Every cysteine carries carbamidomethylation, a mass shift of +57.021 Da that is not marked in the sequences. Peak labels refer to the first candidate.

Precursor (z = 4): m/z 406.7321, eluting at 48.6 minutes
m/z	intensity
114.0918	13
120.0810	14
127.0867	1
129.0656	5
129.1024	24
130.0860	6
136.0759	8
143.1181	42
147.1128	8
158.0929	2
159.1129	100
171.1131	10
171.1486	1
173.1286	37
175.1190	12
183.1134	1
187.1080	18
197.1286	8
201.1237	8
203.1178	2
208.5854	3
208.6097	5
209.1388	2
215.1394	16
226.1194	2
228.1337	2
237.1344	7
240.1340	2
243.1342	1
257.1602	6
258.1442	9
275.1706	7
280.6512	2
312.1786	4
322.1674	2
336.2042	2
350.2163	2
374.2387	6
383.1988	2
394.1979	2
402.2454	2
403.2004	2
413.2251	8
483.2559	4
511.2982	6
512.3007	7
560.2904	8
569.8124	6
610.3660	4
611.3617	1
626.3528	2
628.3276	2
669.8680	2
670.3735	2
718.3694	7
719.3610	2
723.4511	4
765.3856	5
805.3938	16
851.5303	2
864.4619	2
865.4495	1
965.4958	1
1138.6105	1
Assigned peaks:
y1-H2O: 129.1024
y1-NH3: 130.0860
y1: 147.1128
a2: 159.1129
b2: 187.1080
y2-H2O: 257.1602
y2-NH3: 258.1442
y2: 275.1706
int. VHV: 336.2042
int. LVH: 350.2163
y3: 374.2387
y4: 511.2982
y9^2: 512.3007
y10^2: 569.8124
y5: 610.3660
y11^2: 626.3528
y12^2: 669.8680
y12^2 M+1: 670.3735
y6: 723.4511
y7: 851.5303
y10: 1138.6105
Rank 1: SVVSLDGDKLVHVQK
Estimated confidence: 0.99
Runners-up: none found
Elemental formula: C71H122N20O23 | Monoisotopic mass: 1622.8992 Da | Mass error: +0.1 ppm | Explained intensity: 45% | Cleavages seen: 12 of 14 | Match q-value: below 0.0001 | Protein match: Cytosolic fatty-acid binding proteins domain-containing protein (FABP7, A0ABI7X8K5) | Protein's organism: Felis catus

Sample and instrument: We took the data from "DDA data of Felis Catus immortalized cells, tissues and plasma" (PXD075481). Sample origin: Felis catus. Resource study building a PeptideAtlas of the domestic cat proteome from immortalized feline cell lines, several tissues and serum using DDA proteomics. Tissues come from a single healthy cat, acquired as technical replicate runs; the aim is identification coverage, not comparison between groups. Sample details: material: brain tissue; health: healthy. Enzyme: trypsin. Instrument and fragmentation method: Q Exactive HF, HCD.